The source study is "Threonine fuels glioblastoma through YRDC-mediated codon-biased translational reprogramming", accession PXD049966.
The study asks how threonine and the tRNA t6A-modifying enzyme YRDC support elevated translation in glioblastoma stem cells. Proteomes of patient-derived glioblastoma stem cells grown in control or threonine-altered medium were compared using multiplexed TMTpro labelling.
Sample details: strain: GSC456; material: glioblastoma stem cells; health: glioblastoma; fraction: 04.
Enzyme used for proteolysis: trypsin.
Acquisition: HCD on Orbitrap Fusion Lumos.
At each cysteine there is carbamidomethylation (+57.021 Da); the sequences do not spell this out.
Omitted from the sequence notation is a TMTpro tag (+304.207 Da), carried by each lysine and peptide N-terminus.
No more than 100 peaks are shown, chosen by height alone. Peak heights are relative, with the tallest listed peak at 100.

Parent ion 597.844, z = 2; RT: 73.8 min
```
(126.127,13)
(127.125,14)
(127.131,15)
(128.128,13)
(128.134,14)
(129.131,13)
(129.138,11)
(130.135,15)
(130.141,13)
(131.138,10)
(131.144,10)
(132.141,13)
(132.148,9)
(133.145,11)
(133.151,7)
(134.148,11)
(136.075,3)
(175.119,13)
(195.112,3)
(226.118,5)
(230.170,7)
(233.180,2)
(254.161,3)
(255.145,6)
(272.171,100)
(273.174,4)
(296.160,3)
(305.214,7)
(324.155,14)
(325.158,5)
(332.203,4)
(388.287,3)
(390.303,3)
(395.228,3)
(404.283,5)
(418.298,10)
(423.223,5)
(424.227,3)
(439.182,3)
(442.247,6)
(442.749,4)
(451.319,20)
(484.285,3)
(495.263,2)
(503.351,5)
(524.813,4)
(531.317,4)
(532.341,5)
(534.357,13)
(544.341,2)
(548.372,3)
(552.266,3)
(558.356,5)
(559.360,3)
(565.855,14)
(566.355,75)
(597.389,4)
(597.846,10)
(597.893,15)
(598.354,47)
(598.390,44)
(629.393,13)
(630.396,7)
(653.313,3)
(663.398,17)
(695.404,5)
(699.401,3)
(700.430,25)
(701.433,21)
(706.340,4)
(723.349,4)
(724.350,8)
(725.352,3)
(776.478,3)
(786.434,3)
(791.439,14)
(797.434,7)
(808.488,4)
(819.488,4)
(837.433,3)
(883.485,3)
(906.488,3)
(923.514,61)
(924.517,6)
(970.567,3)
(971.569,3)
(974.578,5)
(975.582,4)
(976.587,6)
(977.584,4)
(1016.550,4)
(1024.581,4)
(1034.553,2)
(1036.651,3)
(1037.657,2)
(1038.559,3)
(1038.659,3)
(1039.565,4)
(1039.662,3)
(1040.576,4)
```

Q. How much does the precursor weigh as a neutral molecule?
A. Neutral mass: 1193.673 Da; formula: (m/z − 1.00728) × 2.

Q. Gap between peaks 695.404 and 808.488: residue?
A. They sit 113.084 apart, and that matches leucine or isoleucine (L/I) (residue mass 113.084).

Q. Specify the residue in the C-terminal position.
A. Arginine, written R.

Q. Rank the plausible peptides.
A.
1. LNYLDPR | 0.95

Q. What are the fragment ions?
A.
126.127 → reporter ion
127.125 → reporter ion
127.131 → reporter ion
128.128 → reporter ion
128.134 → reporter ion
129.131 → reporter ion
129.138 → reporter ion
130.135 → reporter ion
130.141 → reporter ion
131.138 → reporter ion
131.144 → reporter ion
132.141 → reporter ion
132.148 → reporter ion
133.145 → reporter ion
133.151 → reporter ion
134.148 → reporter ion
136.075 → immonium Y
175.119 → y1
254.161 → y2-H2O
255.145 → y2-NH3
272.171 → y2
273.174 → y2+i
305.214 → tag ion
390.303 → a1
418.298 → b1
532.341 → b2
597.846 → precursor^2
695.404 → b3
808.488 → b4
906.488 → b5-NH3
923.514 → b5
924.517 → b5+i

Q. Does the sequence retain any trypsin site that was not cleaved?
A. No, none.

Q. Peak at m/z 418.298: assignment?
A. m/z 418.298, ion b1, the first residue (L), charge 1+.

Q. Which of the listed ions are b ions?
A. b1, b2, b3, b4 and b5.

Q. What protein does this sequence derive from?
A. DNA topoisomerase I, mitochondrial (TOP1MT, Q969P6), residues 557 to 563; the same sequence is also encoded elsewhere (other genes: 1).